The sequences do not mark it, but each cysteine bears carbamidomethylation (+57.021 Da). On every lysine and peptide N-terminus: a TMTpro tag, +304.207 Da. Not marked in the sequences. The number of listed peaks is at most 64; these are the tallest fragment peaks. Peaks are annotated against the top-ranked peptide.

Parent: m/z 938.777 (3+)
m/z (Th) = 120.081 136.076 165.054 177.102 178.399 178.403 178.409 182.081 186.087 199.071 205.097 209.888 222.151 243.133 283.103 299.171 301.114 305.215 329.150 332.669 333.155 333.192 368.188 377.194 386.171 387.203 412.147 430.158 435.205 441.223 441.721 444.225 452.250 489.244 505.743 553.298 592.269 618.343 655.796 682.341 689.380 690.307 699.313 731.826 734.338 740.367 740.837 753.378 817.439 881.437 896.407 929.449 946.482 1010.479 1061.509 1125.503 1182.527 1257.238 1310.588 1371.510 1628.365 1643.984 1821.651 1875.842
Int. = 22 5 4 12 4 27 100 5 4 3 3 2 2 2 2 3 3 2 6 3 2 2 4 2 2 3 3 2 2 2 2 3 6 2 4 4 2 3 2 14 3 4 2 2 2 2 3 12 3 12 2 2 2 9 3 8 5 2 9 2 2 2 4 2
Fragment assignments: imm F 120.081 | imm Y 136.076 | y(1) 182.081 | internal-IGQ 299.171 | internal-DGQ 301.114 | tag ion 305.215 | y(2) 329.150 | internal-GQF 333.155 | y(3) 386.171 | internal-QEDG 430.158 | b(1) 452.250 | b(2) 553.298 | b(3)-CH4SO 618.343 | b(3) 682.341 | b(4)-CH4SO 689.380 | b(4) 753.378 | b(5)-CH4SO 817.439 | b(5) 881.437 | b(6)-CH4SO 946.482 | b(6) 1010.479 | b(7)-CH4SO 1061.509 | b(7) 1125.503 | b(8) 1182.527 | b(9) 1310.588
ID: M(ox)TEAQEDGQSTSELIGQFGVGFY
Match confidence: almost certain
Other candidates: none
Modifications: oxidation on M1
Molecular formula: C116[13C]7H185N27[15N]2O44S
Theoretical neutral mass: 2813.3026 Da
Bond coverage: 12 of 22
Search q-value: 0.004
Source protein: Endoplasmin (HSP90B1, P14625)
Protein's organism: Homo sapiens

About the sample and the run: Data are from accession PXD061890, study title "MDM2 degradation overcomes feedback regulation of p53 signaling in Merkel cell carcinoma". Species sampled: Homo sapiens. The peptides come from proteins digested with trypsin. MS/MS on Orbitrap Fusion Lumos, fragmentation by HCD.